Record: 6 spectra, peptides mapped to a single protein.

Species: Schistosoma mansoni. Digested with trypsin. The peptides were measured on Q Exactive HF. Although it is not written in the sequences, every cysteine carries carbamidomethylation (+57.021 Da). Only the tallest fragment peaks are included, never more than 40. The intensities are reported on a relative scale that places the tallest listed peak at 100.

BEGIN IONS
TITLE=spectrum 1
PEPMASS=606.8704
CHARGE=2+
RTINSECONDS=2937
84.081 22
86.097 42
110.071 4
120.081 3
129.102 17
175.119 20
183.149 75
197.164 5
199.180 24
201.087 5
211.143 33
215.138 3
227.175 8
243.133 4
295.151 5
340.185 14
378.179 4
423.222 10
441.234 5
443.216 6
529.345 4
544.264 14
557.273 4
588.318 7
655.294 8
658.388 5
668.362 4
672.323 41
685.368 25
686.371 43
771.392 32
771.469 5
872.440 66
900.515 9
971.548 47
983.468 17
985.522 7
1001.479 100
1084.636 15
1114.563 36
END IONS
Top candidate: KIAELELLQR
Match confidence: confident, 99%
Assigned peaks: 175.12 -> y1; 529.35 -> y4; 658.39 -> y5; 771.47 -> y6; 900.52 -> y7; 971.55 -> y8; 1084.64 -> y9; 84.08 -> imm K-NH3; 86.10 -> imm L/I

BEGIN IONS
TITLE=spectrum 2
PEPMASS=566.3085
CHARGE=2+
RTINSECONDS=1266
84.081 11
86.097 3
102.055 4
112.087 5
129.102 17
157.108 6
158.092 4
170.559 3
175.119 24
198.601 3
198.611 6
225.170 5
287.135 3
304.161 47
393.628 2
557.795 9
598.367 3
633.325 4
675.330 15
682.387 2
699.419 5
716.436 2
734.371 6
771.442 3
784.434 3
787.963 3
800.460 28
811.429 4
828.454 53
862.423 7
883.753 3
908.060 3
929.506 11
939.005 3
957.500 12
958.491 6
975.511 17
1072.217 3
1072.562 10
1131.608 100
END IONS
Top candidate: RIQTVTEER
Match confidence: confident, 99%
Assigned peaks: 175.12 -> y1; 304.16 -> y2; 633.33 -> y5; 734.37 -> y6; 862.42 -> y7; 975.51 -> y8; 598.37 -> b5; 699.42 -> b6; 828.45 -> b7; 957.50 -> b8; 157.11 -> y1-H2O; 158.09 -> y1-NH3; 287.14 -> y2-NH3; 958.49 -> y8-NH3; 682.39 -> b6-NH3; 811.43 -> b7-NH3; 800.46 -> a7; 929.51 -> a8; 557.80 -> p-NH3^2; 1131.61 -> p; 86.10 -> imm L/I; 102.06 -> imm E; 112.09 -> imm R-NH3

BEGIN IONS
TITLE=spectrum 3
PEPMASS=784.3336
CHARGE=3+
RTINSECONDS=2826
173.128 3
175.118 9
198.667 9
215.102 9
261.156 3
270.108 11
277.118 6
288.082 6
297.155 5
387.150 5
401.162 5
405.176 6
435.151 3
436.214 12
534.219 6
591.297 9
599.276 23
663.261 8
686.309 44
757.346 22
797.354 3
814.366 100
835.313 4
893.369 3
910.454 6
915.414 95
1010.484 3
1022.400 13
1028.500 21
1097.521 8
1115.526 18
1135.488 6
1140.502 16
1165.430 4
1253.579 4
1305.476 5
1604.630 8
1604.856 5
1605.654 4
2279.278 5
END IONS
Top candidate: VDGDFEGDESNASLTGASYSSSR
Match confidence: confident, 99%
Assigned peaks: 175.12 -> y1; 436.21 -> y4; 599.28 -> y5; 686.31 -> y6; 757.35 -> y7; 814.37 -> y8; 915.41 -> y9; 1028.50 -> y10; 1115.53 -> y11; 215.10 -> b2; 387.15 -> b4; 534.22 -> b5; 663.26 -> b6; 835.31 -> b8; 1165.43 -> b11; 1010.48 -> y10-H2O; 1097.52 -> y11-H2O; 1305.48 -> b13-H2O; 277.12 -> int FE; 288.08 -> int DGD; 435.15 -> int DGDF

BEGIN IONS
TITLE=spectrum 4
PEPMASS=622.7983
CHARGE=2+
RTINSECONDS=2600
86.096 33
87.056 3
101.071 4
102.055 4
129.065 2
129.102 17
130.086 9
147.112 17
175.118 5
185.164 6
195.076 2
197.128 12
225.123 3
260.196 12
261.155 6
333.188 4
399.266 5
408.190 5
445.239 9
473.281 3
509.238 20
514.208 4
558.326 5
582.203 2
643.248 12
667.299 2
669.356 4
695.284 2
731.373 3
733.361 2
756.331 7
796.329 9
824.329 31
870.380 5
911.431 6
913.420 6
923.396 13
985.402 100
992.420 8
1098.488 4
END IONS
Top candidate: [-17.0265]-QMRDELNDIK
Match confidence: confident, 99%
Assigned peaks: 147.11 -> y1; 260.20 -> y2; 514.21 -> b4; 643.25 -> b5; 756.33 -> b6; 870.38 -> b7; 985.40 -> b8; 1098.49 -> b9; 129.10 -> y1-H2O; 130.09 -> y1-NH3; 86.10 -> imm L/I; 87.06 -> imm N; 101.07 -> imm Q; 102.06 -> imm E

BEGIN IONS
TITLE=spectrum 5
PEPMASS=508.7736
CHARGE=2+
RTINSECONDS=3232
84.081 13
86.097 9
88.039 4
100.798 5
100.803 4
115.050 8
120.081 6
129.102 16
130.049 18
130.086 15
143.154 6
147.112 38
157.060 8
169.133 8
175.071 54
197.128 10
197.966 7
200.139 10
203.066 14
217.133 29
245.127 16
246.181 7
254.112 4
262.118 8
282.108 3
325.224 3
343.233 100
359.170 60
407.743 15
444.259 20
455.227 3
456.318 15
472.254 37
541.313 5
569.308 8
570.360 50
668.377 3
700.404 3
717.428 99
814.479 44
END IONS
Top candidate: DSPFNIPVK
Match confidence: confident, 99%
Assigned peaks: 147.11 -> y1; 246.18 -> y2; 343.23 -> y3; 456.32 -> y4; 570.36 -> y5; 717.43 -> y6; 814.48 -> y7; 407.74 -> y7^2; 203.07 -> b2; 129.10 -> y1-H2O; 130.09 -> y1-NH3; 325.22 -> y3-H2O; 700.40 -> y6-NH3; 282.11 -> b3-H2O; 88.04 -> a1; 175.07 -> a2; 169.13 -> int PV-CO; 197.13 -> int PV; 217.13 -> int PF-CO; 245.13 -> int PF; 262.12 -> int FN; 359.17 -> int PFN; 472.25 -> int PFNI; 569.31 -> int PFNIP; 668.38 -> int PFNIPV; 84.08 -> imm K-NH3; 86.10 -> imm L/I; 120.08 -> imm F

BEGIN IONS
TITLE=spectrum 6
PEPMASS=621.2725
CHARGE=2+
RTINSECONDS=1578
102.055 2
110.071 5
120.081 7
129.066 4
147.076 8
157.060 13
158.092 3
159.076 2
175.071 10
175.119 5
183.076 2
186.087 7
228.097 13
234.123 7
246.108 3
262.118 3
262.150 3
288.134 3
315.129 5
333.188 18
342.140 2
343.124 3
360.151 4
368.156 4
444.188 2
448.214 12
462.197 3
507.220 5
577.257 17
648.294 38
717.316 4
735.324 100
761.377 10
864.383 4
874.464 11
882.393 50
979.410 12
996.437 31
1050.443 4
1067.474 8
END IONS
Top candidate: SSANFSAEDASR
Match confidence: confident, 99%
Assigned peaks: 175.12 -> y1; 262.15 -> y2; 333.19 -> y3; 448.21 -> y4; 577.26 -> y5; 648.29 -> y6; 735.32 -> y7; 882.39 -> y8; 996.44 -> y9; 1067.47 -> y10; 175.07 -> b2; 246.11 -> b3; 360.15 -> b4; 507.22 -> b5; 158.09 -> y1-NH3; 717.32 -> y7-H2O; 864.38 -> y8-H2O; 979.41 -> y9-NH3; 1050.44 -> y10-NH3; 157.06 -> b2-H2O; 228.10 -> b3-H2O; 342.14 -> b4-H2O; 343.12 -> b4-NH3; 147.08 -> a2; 159.08 -> int SA; 186.09 -> int AN; 234.12 -> int NF-CO; 262.12 -> int NF; 102.06 -> imm E; 120.08 -> imm F

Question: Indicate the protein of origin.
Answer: LTD domain-containing protein (A0A5K4FFR4).

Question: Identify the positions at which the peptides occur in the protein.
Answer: RIQTVTEER (92-100), QMRDELNDIK (138-147), SSANFSAEDASR (295-306), KIAELELLQR (328-337), DSPFNIPVK (414-422), VDGDFEGDESNASLTGASYSSSR (426-448).

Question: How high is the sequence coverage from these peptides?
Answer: The coverage comes to 73 of 593 residues, or 12%.